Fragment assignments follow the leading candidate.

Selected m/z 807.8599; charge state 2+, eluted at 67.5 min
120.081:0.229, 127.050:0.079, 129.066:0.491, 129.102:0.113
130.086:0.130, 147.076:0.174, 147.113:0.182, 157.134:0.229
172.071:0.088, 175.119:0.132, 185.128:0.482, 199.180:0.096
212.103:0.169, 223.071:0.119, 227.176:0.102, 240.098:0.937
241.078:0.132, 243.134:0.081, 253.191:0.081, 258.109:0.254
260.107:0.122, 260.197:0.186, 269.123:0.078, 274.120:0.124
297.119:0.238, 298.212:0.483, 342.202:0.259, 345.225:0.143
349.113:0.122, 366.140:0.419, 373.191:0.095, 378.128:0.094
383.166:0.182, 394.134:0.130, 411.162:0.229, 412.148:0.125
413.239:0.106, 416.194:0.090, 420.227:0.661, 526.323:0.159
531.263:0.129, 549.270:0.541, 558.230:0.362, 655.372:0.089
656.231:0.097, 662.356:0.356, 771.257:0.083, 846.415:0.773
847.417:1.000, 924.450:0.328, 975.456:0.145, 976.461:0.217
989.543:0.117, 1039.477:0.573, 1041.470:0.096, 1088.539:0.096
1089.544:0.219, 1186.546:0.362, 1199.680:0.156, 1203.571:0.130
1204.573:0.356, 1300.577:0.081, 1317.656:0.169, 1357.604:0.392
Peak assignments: {"y(1)+": 147.113, "y(2)+": 260.197, "y(3)+": 420.227, "y(4)+": 549.270, "y(5)+": 662.356, "y(7)+": 924.450, "y(8)+": 1039.477, "y(9)+": 1186.546, "y(10)+": 1300.577, "y(11)+": 1357.604, "b(2)+": 258.109, "y(1)-H2O+": 129.102, "y(1)-NH3+": 130.086, "y(4)-H2O+": 531.263, "b(2)-H2O+": 240.098, "b(3)-H2O+": 297.119, "b(4)-H2O+": 411.162, "b(4)-NH3+": 412.148, "b(5)-H2O+": 558.230, "internal GN": 172.071, "internal LE": 243.134, "internal C(cam)L": 274.120, "internal FDD": 378.128, "imm(F)": 120.081}
Proposed peptide: EQGNFDDFLEC(cam)LK
Assignment confidence: 0.99
Molecular formula: C70H103N17O25S
Calculated mass: 1613.7032 Da
Explained intensity: 45%
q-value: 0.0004
Taxon: Psylliodes chrysocephalus
Order not shown by the fragments: E1-Q2, D7-F8
Probably co-isolated: AILLDLEPGTMDAVR (2+, m/z 807.43): y(1)+ 175.119, b(2)+ 185.128, b(3)+ 298.212, y(3)+ 345.225, b(5)+ 526.323, y(8)+ 846.415, y(9)+ 975.456, y(10)+ 1088.539, y(11)+ 1203.571

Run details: The sample originates from Psylliodes chrysocephalus. Experimental condition: material: whole body, adult females (pool of 4). The enzyme used for digestion was trypsin. MS2 spectra: HCD, acquired on Q Exactive.